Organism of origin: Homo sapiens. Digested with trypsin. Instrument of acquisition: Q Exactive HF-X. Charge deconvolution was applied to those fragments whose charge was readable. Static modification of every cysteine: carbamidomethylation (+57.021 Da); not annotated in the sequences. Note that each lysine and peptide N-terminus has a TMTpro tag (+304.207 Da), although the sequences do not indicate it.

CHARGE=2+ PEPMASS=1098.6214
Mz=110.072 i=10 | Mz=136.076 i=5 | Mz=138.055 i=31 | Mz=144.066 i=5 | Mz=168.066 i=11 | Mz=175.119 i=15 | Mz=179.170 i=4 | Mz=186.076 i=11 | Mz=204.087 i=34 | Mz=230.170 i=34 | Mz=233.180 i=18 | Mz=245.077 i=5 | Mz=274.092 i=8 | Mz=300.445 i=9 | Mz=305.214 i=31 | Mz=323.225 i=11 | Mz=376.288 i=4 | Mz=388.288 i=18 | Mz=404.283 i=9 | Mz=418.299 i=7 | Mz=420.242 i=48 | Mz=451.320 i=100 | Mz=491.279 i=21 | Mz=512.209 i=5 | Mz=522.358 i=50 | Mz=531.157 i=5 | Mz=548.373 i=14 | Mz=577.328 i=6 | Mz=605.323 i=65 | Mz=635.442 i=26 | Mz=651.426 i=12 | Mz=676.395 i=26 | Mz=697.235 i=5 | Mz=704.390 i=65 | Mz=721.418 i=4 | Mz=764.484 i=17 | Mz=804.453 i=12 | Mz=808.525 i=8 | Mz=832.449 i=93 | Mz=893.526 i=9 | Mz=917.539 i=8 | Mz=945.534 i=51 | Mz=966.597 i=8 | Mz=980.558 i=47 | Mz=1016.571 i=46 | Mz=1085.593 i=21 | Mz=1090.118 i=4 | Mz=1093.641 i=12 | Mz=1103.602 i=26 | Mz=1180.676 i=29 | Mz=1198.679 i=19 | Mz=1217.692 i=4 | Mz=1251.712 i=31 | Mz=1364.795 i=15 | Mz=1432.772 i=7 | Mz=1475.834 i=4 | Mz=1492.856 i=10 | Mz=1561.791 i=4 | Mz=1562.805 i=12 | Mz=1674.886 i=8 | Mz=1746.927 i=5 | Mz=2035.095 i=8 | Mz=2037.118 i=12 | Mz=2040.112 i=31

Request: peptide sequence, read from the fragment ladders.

The precursor appears at m/z 1098.6214 with charge 2+; its neutral mass is 2195.228 Da.

For the y series, read from the C-terminus and start from water plus a proton (19.018):
y1 451.320: +432.302 = K(+304.21)
y2 522.358: +71.038 = A
y3 635.442: +113.084 = L/I
y4 764.484: +129.042 = E
y5 893.526: +129.042 = E
y6 980.558: +87.032 = S
y7 1093.641: +113.083 = L/I
y8 1180.676: +87.035 = S
y9 1251.712: +71.036 = A
y10 1364.795: +113.083 = L/I
y11 1492.856: +128.061 = Q
MH+ - last y ion: 703.38 = an unresolved gap

b series, reading in from the N-terminus, initial value a proton (1.007):
b1 420.242: +419.235 = D with the terminal +304.21
b2 491.279: +71.037 = A
b3 605.323: +114.044 = N
b4 704.390: +99.067 = V
b5 832.449: +128.059 = Q
b6 945.534: +113.085 = L/I
b7 1016.571: +71.037 = A
b8 1103.602: +87.031 = S
b? 1432.772: +329.170 = an unresolved gap
b? 1674.886: +242.114 = possibly E + L/I, or N + Q (order not shown)
End of the b ladder to MH+ - H2O: 503.34 = possibly A + K(+304.21) (order not shown)

The match is DANVQIASISEELAK (calculated mass 2195.229 Da). The masses do not tell L from I, so that choice is not read from the ladders.

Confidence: near certain, 99%
Marked peaks: 305.214 = intact tag, 420.242 = b1, 451.320 = y1, 491.279 = b2, 522.358 = y2, 577.328 = a3, 605.323 = b3, 635.442 = y3, 676.395 = a4, 704.390 = b4, 764.484 = y4, 804.453 = a5, 832.449 = b5, 893.526 = y5, 917.539 = a6, 945.534 = b6, 980.558 = y6, 1016.571 = b7, 1085.593 = b8-H2O, 1090.118 = precursor-NH3++, 1093.641 = y7, 1103.602 = b8, 1180.676 = y8, 1198.679 = b9-H2O, 1251.712 = y9, 1364.795 = y10, 1432.772 = b11, 1475.834 = y11-NH3, 1492.856 = y11, 1561.791 = b12, 1674.886 = b13